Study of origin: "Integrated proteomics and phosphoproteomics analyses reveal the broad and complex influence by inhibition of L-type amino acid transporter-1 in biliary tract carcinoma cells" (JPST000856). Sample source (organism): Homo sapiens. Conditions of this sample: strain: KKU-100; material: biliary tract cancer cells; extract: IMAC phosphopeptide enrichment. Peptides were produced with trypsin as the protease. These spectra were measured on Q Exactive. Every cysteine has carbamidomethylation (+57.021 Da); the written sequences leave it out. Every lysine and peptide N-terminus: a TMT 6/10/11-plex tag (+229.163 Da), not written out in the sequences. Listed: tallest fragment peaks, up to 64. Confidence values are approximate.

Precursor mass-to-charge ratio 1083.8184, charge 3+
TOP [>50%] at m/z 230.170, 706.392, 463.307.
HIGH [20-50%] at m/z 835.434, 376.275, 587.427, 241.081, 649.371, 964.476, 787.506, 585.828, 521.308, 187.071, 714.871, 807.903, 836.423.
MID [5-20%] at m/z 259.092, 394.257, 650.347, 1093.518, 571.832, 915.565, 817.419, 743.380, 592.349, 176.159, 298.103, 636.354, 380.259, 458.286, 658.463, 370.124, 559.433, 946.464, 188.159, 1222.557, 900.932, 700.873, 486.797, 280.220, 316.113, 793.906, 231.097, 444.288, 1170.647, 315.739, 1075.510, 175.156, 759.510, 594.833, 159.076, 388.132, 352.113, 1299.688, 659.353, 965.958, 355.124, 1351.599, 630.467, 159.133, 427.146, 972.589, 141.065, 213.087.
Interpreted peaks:
y1 +K: 376.275
y2 +S: 463.307
y3 +E: 592.349
y4 +G: 649.371
y5 +G: 706.392
y6 +E: 835.434
y7 +E: 964.476
y8 +E: 1093.518
y9 +E: 1222.557
y10 +E: 1351.599
b1 +K: 587.427
b2 +A: 658.463
b3 +E: 787.506
b3^2+: 394.257
b4 +Q: 915.565
b4^2+: 458.286
b5 +G: 972.589
b5^2+: 486.797
y6-H2O: 817.419
y7-H2O: 946.464
y8-H2O: 1075.510
b6-H3PO4^2+: 521.308
b7-H3PO4: 1170.647
b7-H3PO4^2+: 585.828
b8-H3PO4: 1299.688
b8-H3PO4^2+: 650.347
b9-H3PO4^2+: 714.871
b10-H3PO4^2+: 743.380
b11-H3PO4^2+: 807.903
b13-H3PO4^2+: 900.932
a1: 559.433
a2: 630.467
a3: 759.510
internal EG-CO: 159.076
internal EG: 187.071
internal EE-CO: 231.097
internal EE-H2O: 241.081
internal EE: 259.092
internal EEG-H2O: 298.103
internal EEG: 316.113
internal EEE-H2O: 370.124
internal EEE: 388.132
cleaved tag: 230.170
Matches:
1. KAEQGS[+79.9663]EEEGEGEEEEEEGGESK [0.99]
PTMs: phosphorylation on S6
Formula: C120[13C]12H209N29[15N]3O60P
Calculated monoisotopic mass: 3248.4338 Da
Precursor error: -0.1 ppm
Backbone bonds with an ion: 15 of 22
Organism: Homo sapiens